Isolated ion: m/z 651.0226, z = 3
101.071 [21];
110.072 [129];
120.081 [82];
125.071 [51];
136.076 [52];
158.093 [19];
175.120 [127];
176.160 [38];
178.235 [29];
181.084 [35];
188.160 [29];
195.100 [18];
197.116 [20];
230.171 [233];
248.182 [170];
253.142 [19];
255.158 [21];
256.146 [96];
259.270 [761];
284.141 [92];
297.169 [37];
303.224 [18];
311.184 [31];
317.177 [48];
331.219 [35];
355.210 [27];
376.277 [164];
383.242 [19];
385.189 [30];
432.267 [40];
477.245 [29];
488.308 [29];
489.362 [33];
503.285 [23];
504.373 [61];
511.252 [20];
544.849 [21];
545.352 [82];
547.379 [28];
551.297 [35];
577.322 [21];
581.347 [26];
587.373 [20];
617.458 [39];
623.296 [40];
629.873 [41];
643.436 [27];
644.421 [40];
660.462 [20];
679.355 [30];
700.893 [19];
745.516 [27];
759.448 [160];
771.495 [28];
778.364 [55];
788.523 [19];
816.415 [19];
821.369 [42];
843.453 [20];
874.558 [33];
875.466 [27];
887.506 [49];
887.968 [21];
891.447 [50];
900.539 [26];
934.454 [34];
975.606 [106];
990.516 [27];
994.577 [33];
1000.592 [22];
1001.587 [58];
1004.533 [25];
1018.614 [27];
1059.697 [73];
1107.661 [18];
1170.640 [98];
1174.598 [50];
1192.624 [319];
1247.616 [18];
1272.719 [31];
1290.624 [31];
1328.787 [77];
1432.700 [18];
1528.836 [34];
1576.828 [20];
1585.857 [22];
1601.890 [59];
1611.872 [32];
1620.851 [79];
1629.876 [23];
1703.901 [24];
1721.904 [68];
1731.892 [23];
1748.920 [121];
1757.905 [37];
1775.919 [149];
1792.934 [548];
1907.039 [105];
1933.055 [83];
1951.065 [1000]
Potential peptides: no reliable match

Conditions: The sample is from Bacillus subtilis PY79. Conditions of this sample: strain: PY79; material: mature spores; extract: high pH reversed-phase peptide fraction; fraction: 7. Protein digestion was performed with trypsin. Mass spectrometer used: Orbitrap Fusion.